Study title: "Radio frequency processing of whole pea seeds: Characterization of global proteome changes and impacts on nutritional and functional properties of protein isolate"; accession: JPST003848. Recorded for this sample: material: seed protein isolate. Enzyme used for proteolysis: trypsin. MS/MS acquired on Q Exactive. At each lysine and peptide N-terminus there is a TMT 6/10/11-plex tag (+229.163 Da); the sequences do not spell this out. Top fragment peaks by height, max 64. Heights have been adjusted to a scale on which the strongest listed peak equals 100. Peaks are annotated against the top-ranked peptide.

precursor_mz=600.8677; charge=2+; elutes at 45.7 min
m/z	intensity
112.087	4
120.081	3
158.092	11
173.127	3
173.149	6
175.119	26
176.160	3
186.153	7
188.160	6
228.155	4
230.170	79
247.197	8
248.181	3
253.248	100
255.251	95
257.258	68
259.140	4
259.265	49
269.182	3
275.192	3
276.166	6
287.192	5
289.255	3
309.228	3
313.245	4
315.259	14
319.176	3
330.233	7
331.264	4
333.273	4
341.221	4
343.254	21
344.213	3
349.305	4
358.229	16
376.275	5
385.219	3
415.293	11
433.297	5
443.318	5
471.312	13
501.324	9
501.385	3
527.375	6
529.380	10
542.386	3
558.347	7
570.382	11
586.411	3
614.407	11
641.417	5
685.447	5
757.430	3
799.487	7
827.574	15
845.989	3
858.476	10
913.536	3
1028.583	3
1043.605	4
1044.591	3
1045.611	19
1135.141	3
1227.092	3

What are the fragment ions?
175.119 y(1) | 757.430 y(7) | 858.476 y(8) | 343.254 b(1) | 501.324 b(3) | 614.407 b(4) | 685.447 b(5) | 799.487 b(6) | 913.536 b(7) | 158.092 y(1)-NH3 | 385.219 y(3)-NH3 | 315.259 a(1) | 586.411 a(4) | 112.087 Imm-R-NH3 | 230.170 tag ion

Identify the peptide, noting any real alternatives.
ITGLANNIR [almost certain]

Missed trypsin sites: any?
Zero missed sites.

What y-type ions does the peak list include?
y1, y7 and y8.

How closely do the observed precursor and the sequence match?
Against the calculated m/z of 600.8667, the error is +1.6 ppm.